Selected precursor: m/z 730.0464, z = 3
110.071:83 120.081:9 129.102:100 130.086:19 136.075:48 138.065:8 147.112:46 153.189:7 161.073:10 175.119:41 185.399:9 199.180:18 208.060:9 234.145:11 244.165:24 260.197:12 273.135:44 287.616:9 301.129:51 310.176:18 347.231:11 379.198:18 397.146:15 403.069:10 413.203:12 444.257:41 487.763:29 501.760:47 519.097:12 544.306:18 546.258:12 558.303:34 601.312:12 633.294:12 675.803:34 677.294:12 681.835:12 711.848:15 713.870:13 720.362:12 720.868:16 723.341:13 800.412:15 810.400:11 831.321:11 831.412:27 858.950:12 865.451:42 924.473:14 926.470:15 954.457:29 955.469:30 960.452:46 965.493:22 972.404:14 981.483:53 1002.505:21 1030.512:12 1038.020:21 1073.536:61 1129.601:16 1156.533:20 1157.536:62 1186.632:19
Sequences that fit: {"LIDTERHHIIESYHPTAR": "secure, 99%"}
Precursor error: -0.5 ppm | Intensity explained: 47% | Residues the ladder does not order: D3-H7, S12-H14, P15-A17
Marked peaks: imm(H) 110.071; imm(Y) 136.075; y1 175.119; a2 199.180; internal YH-CO 273.135; internal YH 301.129; y4 444.257; b8++ 501.760; internal RHHI 544.306; b9++ 558.303; b12-H2O++ 713.870; y13-NH3++ 800.412; y7 831.412; b7 865.451; y8 960.452; y16++ 981.483; b8 1002.505; y17++ 1038.020; y9 1073.536; y10 1186.632

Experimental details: Sample: Prevotella intermedia ATCC 25611 = DSM 20706. Recorded for this sample: strain: ATCC 25611; medium: brain-heart infusion and tryptic soy broth with hemin, vitamin K and cysteine; time: 24 h growth. The peptides come from proteins digested with trypsin. Measured on Orbitrap Fusion Lumos.